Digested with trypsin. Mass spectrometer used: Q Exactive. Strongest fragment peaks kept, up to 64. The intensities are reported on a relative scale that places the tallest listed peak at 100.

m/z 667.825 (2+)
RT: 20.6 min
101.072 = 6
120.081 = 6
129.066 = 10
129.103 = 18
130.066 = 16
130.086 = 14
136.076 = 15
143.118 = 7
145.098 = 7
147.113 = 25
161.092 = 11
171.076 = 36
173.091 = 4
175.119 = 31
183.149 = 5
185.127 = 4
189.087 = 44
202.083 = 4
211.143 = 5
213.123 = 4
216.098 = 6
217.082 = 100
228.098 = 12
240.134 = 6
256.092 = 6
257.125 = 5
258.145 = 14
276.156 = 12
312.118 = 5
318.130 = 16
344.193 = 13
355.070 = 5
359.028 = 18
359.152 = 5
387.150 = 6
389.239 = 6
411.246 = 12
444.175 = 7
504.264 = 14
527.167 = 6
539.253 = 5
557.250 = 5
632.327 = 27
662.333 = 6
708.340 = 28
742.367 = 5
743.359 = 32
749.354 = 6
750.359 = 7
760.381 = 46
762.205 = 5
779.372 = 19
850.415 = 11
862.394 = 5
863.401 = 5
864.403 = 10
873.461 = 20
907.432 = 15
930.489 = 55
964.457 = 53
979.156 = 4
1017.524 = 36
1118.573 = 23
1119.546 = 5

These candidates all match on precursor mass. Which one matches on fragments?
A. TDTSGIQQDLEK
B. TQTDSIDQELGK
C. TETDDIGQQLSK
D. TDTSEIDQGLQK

A, namely TDTSGIQQDLEK.

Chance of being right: 0.99
Annotation:
mz,ion
101.072,imm. Q
129.103,y1-18
130.086,y1-17
147.113,y1
189.087,a2
217.082,b2
257.125,internal-QQ
258.145,y2-18
276.156,y2
318.130,b3
387.150,b4-18
389.239,y3
444.175,b5-18
504.264,y4
557.250,b6-18
632.327,y5
742.367,y6-18
743.359,y6-17
760.381,y6
873.461,y7
930.489,y8
1017.524,y9
1118.573,y10